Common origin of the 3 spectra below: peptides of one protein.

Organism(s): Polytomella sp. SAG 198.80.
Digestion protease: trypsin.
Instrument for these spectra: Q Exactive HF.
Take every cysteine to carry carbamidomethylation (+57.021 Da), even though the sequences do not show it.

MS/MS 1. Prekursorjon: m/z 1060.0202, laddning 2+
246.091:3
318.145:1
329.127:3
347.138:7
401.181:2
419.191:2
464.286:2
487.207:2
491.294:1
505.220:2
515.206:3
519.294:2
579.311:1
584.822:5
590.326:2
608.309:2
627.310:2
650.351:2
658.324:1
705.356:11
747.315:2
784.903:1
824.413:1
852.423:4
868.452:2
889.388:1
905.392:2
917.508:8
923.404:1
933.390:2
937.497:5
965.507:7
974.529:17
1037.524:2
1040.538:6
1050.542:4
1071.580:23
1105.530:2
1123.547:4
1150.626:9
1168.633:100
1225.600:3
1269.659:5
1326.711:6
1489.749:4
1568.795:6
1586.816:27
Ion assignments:
246.091  b2
318.145  internal PYG
329.127  b3-H2O
347.138  b3
419.191  internal PYGT
464.286  y4
515.206  b4-H2O
519.294  internal PPGPGI
579.311  y5
584.822  y12++
650.351  y6
784.903  y16-H2O++
917.508  y9
933.390  b8-H2O
974.529  y10
1071.580  y11
1150.626  y12-H2O
1168.633  y12
1326.711  y14
1568.795  y16-H2O
1586.816  y16
What it could be:
1. MNTWPYGTPPGPGIADFIGK: 99%

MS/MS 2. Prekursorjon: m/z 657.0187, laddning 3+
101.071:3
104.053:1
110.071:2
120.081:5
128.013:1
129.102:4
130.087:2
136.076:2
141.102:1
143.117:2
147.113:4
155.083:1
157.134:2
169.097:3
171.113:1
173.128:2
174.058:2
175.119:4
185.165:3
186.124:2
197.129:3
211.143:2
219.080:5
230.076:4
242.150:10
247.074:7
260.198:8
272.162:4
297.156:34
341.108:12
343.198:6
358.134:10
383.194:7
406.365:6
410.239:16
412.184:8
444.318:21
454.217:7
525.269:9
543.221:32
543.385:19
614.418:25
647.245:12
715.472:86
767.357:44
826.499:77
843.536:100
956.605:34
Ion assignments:
101.071  imm(Q)
104.053  imm(M)
129.102  y1-H2O
130.087  y1-NH3
141.102  internal PA-CO
143.117  internal AV-CO
147.113  y1
169.097  internal PA
171.113  internal AV
219.080  a2
230.076  internal ND
242.150  internal QI
247.074  b2
260.198  y2
272.162  internal TAV
297.156  internal PAQ
343.198  internal IQT
358.134  internal QND
410.239  internal PAQI
412.184  internal DPAQ
444.318  y4
543.221  b5
543.385  y5
614.418  y6
715.472  y7
826.499  y8-NH3
843.536  y8
956.605  y9
What it could be:
1. MDPAQIQNDIQTAVALLK: 99%

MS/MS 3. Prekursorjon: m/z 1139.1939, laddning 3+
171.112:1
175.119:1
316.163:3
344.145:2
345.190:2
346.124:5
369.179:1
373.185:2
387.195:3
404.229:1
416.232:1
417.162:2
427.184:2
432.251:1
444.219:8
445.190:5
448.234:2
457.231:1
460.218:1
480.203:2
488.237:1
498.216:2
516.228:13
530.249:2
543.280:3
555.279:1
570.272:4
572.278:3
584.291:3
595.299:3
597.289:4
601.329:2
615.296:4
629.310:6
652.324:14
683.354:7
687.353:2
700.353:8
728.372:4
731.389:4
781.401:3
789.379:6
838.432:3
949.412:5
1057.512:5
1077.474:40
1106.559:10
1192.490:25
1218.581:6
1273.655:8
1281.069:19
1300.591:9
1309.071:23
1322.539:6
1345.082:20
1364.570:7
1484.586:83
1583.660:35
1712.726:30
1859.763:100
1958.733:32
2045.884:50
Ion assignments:
171.112  b2
175.119  y1
316.163  internal PFA
344.145  internal DEV
346.124  internal TDE
369.179  b4-H2O
373.185  internal AGPF
387.195  b4
445.190  internal VTDE
448.234  y4
457.231  internal DEVL
498.216  b5-H2O
516.228  b5
595.299  y5
597.289  b6-H2O
615.296  b6
652.324  y6
728.372  b7
781.401  b8-H2O
789.379  y7
838.432  b9-H2O
949.412  y8
1077.474  y9
1192.490  y10
1300.591  y23-NH3++
1309.071  y23++
1484.586  y12
1583.660  y13
1712.726  y14
1859.763  y15
2045.884  y17
What it could be:
1. AVTDEVLAGPFAAQSVFEVYEDQCHGFMAAR: 99%

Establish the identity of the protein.
Dienelactone hydrolase domain-containing protein (PPAR00522_LOCUS7713, A0A7S0UT84, Polytomella parva).

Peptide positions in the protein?
MNTWPYGTPPGPGIADFIGK (85-104), MDPAQIQNDIQTAVALLK (105-122), AVTDEVLAGPFAAQSVFEVYEDQCHGFMAAR (189-219).

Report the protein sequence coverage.
Coverage 28% (69/246 residues).